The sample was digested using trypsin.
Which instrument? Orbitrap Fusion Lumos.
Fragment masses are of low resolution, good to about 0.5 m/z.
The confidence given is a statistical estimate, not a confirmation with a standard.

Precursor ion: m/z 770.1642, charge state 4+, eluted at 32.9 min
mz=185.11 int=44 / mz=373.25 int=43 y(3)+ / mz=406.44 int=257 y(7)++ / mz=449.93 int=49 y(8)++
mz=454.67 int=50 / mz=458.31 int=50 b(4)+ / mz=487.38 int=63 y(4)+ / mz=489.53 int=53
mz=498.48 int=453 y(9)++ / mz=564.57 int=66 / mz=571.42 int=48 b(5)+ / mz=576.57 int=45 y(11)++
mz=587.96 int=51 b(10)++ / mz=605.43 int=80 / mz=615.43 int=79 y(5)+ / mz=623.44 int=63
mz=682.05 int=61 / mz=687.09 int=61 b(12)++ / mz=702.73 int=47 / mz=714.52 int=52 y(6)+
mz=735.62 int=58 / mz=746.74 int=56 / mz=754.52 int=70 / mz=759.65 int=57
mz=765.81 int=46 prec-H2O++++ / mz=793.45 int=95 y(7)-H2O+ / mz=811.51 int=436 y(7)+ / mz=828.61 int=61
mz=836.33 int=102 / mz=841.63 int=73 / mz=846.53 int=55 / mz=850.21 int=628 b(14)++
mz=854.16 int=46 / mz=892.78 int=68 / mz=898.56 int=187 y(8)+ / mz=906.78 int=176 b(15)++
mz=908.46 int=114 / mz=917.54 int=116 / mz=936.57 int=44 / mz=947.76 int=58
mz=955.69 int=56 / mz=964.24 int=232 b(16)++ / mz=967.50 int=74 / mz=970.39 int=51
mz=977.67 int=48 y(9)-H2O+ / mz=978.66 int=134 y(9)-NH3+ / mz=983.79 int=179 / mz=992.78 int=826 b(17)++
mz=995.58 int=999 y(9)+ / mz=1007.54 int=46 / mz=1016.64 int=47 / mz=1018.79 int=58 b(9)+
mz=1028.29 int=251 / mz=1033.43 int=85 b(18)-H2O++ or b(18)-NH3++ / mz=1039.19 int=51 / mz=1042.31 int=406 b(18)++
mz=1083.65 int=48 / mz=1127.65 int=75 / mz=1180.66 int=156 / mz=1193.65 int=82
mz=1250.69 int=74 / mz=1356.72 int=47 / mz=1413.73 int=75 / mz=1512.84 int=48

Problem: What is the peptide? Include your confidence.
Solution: KTLDLYANVRPTYYLDGVPSPVKNPEK (prob. 0.99)

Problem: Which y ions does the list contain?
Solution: y3, y4, y5, y6, y7, y8, y9 and y11.

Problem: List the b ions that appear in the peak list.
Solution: b4, b5, b9, b10, b12, b14, b15, b16, b17 and b18.

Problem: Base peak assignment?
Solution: The ion y(9)+ gives the peak at m/z 995.58; it corresponds to the last 9 residues (PSPVKNPEK), charge 1+.

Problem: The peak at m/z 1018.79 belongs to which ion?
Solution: m/z 1018.79 is labelled b(9)+, which refers to the first 9 residues (KTLDLYANV), charge 1+.